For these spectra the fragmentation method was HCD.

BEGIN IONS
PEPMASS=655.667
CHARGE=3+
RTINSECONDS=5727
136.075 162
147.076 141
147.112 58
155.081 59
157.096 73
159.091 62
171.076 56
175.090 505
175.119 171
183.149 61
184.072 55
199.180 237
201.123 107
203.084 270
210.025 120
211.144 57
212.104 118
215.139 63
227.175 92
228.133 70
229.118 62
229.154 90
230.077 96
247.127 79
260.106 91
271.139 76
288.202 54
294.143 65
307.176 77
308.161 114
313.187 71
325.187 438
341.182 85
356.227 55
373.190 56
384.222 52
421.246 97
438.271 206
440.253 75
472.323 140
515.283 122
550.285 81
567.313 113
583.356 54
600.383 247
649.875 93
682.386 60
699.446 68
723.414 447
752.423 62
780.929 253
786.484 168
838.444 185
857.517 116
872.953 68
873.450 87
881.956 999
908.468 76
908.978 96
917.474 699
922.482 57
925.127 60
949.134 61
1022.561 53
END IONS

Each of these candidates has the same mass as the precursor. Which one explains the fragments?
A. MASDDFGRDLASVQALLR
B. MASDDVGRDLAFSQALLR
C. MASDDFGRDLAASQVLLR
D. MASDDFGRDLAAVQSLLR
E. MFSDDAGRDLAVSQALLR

The peptide is MASDDFGRDLASVQALLR (A). b and y ion matches: 14 for A, 11 for B, 11 for C, 11 for D and 8 for E.

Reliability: 0.99
Assigned peaks: [(175.090, "a2"), (175.119, "y1"), (199.180, "int. LL-CO"), (201.123, "int. DL-CO"), (203.084, "b2"), (227.175, "int. LL"), (228.133, "int. VQ"), (229.118, "int. DL"), (288.202, "y2"), (313.187, "int. QAL"), (472.323, "y4"), (583.356, "y5-NH3"), (600.383, "y5"), (649.875, "y12^2+"), (699.446, "y6"), (723.414, "y13^2+"), (780.929, "y14^2+"), (786.484, "y7"), (838.444, "y15^2+"), (857.517, "y8"), (872.953, "y16-H2O^2+"), (873.450, "y16-NH3^2+"), (881.956, "y16^2+"), (908.468, "y17-H2O^2+"), (917.474, "y17^2+")]